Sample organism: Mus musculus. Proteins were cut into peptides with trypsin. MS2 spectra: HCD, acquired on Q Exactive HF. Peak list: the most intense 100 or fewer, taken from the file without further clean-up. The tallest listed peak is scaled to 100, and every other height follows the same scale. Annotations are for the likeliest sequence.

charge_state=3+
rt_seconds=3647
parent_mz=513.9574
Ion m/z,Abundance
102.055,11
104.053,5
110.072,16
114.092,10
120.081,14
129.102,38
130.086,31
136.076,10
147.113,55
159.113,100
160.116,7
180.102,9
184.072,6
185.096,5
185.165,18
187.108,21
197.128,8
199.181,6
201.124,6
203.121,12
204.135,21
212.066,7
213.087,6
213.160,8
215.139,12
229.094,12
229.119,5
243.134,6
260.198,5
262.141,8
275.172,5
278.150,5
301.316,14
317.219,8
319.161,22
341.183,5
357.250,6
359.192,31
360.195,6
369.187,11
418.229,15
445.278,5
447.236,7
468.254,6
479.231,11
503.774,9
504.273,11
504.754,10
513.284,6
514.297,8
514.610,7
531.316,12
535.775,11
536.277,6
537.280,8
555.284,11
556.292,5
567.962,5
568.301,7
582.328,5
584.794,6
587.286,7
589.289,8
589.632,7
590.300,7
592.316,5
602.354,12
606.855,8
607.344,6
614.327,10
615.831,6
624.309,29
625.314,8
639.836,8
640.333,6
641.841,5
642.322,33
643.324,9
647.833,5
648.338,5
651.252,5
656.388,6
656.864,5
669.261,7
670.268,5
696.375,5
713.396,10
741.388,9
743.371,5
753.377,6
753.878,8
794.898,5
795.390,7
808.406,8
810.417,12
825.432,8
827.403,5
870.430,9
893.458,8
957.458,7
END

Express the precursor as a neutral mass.
A neutral mass of 1538.850 Da follows from (m/z − 1.00728) × 3.

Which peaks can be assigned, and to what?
{"147.113": "y1 +K", "204.135": "y2 +G", "319.161": "y3 +N(+0.98)", "418.229": "y4 +V", "531.316": "y5 +L", "602.354": "y6 +A", "606.855": "y12^2", "656.388": "y13^2 +V", "229.094": "b2 +NN", "825.432": "b8", "129.102": "y1-H2O", "130.086": "y1-NH3", "187.108": "y2-NH3", "212.066": "b2-NH3", "262.141": "b5-H2O^2", "808.406": "b8-NH3"}

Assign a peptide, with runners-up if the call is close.
NNVGRGINIALVN(+0.98)GK
Reliability: high

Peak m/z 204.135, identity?
Assignment for m/z 204.135: y2, i.e. the last 2 residues (GK), charge 1+.

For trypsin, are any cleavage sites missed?
1 missed, following R5.

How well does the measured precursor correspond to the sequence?
Calculation gives m/z 513.9582, hence an error of -1.6 ppm.

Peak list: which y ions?
y1, y2, y3, y4, y5, y6, y12 and y13.